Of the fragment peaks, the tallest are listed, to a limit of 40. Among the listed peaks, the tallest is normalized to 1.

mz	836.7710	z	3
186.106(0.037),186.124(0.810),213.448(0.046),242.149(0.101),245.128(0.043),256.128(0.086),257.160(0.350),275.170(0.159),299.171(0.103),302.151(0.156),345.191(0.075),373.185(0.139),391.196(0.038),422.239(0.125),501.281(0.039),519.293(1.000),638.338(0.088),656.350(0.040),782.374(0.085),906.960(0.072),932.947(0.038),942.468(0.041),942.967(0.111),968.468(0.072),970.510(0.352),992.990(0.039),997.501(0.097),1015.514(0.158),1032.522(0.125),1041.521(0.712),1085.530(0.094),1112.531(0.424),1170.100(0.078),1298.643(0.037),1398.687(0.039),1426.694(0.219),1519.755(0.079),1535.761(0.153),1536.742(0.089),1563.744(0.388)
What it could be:
1. AVAGKPTAAEATAQRN[Deamidated]SVQHPFGAK (tentative)
2. AVAGKPTAAEATAQRNSVQ[Deamidated]HPFGAK (doubtful)
3. AVAGKPTAAEATAQ[Deamidated]RNSVQHPFGAK (doubtful)
Same sequence; the site is what is uncertain.
Protein: 5,6,7,8-tetrahydromethanopterin hydro-lyase (HYPDE_31273, N0B337)
Peak assignments (first sequence):
519.29,y5
186.12,internal-GK
1041.52,y20 2+
970.51,y9
257.16,y3-H2O
275.17,y3
302.15,internal-PFG
373.19,internal-PFGA
422.24,y4
1032.52,y20-H2O 2+
299.17,b4
242.15,b3
1085.53,y10
906.96,y17 2+
245.13,internal-PF
942.47,y18 2+
656.35,y6
992.99,y19 2+

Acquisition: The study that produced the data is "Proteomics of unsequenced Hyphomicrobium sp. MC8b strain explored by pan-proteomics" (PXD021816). The sample was obtained from Hyphomicrobium sp. MC8b. The digesting enzyme was trypsin. The data come from Q Exactive HF.